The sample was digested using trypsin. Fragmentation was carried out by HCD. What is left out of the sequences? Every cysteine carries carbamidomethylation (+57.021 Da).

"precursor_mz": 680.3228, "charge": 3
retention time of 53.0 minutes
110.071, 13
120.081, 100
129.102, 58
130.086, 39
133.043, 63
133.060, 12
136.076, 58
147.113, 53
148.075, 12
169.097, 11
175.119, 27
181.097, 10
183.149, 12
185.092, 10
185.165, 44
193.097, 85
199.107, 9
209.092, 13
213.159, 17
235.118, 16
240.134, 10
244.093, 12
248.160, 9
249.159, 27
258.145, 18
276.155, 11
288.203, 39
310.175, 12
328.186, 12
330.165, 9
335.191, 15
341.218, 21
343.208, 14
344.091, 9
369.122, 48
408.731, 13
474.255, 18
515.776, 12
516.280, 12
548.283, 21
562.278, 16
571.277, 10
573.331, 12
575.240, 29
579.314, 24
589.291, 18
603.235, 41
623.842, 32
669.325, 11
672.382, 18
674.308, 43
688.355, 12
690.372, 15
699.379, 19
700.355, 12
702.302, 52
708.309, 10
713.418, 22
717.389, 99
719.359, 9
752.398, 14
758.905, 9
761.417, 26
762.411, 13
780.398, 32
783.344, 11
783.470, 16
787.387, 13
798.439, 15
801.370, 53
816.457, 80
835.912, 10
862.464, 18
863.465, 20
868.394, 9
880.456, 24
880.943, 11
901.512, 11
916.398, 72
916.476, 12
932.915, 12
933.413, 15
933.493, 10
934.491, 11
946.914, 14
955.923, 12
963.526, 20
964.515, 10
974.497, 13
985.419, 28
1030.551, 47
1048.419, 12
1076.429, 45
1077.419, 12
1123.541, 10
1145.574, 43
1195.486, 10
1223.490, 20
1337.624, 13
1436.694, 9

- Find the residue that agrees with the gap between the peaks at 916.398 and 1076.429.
  The spacing comes out at 160.031. That corresponds to cysteine (C) with carbamidomethylation, residue mass 160.031.

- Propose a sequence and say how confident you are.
  #1 (pyro)-QPCPHVVDCFVSRPTEK, probability 99%

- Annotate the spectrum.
  110.071: immonium H | 120.081: immonium F | 129.102: y(1)-H2O | 130.086: y(1)-NH3 | 133.043: immonium C(cam) | 147.113: y(1) | 181.097: a(2) | 199.107: int. PT | 209.092: b(2) | 235.118: int. PH | 258.145: y(2)-H2O | 276.155: y(2) | 343.208: int. VSR | 369.122: b(3) | 408.731: y(7) 2+ | 474.255: y(4) | 548.283: int. PHVVD | 562.278: y(9) 2+ | 575.240: a(5) | 603.235: b(5) | 669.325: y(11) 2+ | 674.308: prec-H2O 3+ | 699.379: y(6)-H2O | 700.355: y(6)-NH3 | 702.302: b(6) | 708.309: int. PHVVDC | 717.389: y(6) | 783.344: b(13) 2+ | 787.387: y(13) 2+ | 798.439: y(7)-H2O | 801.370: b(7) | 816.457: y(7) | 835.912: y(14) 2+ | 916.398: b(8) | 946.914: b(16) 2+ | 963.526: y(8) | 1076.429: b(9) | 1123.541: y(9) | 1223.490: b(10)

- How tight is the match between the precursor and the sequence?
  Computed m/z 680.3206, giving +3.2 ppm error.

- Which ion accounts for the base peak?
  That peak, m/z 120.081, is immonium F: the immonium ion of phenylalanine.